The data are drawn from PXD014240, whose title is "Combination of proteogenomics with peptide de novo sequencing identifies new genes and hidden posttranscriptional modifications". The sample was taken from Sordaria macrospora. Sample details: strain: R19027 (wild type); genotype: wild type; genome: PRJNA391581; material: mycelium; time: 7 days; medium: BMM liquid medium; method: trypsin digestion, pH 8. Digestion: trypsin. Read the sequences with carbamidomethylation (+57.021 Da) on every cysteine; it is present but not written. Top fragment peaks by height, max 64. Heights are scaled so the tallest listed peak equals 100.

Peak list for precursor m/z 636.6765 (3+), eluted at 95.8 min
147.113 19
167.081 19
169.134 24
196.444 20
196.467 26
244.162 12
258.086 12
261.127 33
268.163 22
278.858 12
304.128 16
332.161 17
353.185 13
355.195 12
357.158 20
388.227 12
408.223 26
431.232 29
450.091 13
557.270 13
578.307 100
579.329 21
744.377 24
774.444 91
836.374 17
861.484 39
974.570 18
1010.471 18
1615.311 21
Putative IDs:
* M[+15.9949]LAVFPCVLSPVAVFNK	0.99
Calculated monoisotopic mass: 1907.0049 Da
Intensity explained: 59%
Bond coverage: 9 of 16
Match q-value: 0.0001
Protein: Eukaryotic translation initiation factor 5B (SMACR_01718, A0A8S9A5E6)
Annotation:
ion	m/z
y1	147.113
b2	261.127
b3-CH4SO	268.163
b3	332.161
internal SPVA	355.195
internal PCV	357.158
y3	408.223
b4	431.232
b5	578.307
y7	774.444
y8	861.484
y9	974.570